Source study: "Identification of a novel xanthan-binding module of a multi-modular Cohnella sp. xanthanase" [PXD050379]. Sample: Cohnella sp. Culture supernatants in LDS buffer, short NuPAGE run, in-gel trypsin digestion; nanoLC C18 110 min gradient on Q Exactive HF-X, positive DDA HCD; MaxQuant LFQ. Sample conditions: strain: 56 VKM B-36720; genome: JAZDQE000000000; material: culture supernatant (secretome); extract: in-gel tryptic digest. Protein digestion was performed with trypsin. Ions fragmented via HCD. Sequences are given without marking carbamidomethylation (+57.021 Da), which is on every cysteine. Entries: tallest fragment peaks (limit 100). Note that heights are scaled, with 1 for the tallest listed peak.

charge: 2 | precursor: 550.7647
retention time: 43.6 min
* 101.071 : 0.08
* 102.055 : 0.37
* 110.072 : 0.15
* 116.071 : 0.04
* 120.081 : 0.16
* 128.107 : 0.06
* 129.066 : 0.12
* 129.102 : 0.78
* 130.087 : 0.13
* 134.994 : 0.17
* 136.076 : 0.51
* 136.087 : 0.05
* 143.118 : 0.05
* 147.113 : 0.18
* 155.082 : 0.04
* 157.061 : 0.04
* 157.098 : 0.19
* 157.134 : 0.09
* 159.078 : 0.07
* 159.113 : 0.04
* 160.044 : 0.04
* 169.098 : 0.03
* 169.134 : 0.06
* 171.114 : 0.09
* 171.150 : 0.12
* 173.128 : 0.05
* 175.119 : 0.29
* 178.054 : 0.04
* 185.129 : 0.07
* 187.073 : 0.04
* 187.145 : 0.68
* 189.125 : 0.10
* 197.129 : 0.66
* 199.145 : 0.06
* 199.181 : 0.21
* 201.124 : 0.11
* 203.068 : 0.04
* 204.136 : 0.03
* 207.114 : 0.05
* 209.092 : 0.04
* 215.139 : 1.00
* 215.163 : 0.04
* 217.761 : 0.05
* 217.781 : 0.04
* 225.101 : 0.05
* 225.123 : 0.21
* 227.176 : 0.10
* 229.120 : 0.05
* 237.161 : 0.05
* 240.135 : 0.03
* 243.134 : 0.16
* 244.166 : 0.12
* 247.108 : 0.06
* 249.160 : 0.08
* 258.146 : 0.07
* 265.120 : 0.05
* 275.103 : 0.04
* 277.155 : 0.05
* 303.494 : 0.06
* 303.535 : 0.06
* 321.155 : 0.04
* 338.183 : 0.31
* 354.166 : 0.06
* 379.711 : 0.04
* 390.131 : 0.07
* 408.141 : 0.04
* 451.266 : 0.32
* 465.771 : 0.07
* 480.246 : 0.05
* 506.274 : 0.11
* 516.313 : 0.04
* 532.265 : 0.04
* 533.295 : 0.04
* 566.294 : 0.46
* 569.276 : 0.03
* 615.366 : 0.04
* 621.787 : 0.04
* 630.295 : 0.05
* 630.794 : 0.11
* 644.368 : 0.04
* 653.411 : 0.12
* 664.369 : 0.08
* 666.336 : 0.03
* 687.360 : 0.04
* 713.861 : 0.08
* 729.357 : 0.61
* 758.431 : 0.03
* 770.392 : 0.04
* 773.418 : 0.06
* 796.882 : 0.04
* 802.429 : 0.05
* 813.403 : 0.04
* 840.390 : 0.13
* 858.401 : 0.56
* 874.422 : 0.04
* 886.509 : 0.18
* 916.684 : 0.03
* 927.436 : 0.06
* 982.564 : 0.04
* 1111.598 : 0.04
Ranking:
  EIEYDIYR (confidence 90%)
Elemental formula: C50H73N11O17
Monoisotopic mass: 1099.5186 Da
Error: -3.4 ppm
Explained intensity: 40%
Backbone bonds with an ion: 6 of 7
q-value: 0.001
Protein: Glutamine synthetase (glnA, A0ABT6TFL8)
Stretches of unproven order: E1-I2
Peak labels:
| m/z | ion |
|---|---|
| 215.139 | a2 |
| 729.357 | y5 |
| 858.401 | y6 |
| 136.076 | immonium Y |
| 566.294 | y4 |
| 102.055 | a1 |
| 451.266 | y3 |
| 338.183 | y2 |
| 175.119 | y1 |
| 225.123 | b2-H2O |
| 243.134 | b2 |
| 840.390 | y6-H2O |
| 390.131 | internal EYD-H2O |
| 354.166 | b3-H2O |
| 321.155 | y2-NH3 |
| 408.141 | internal EYD |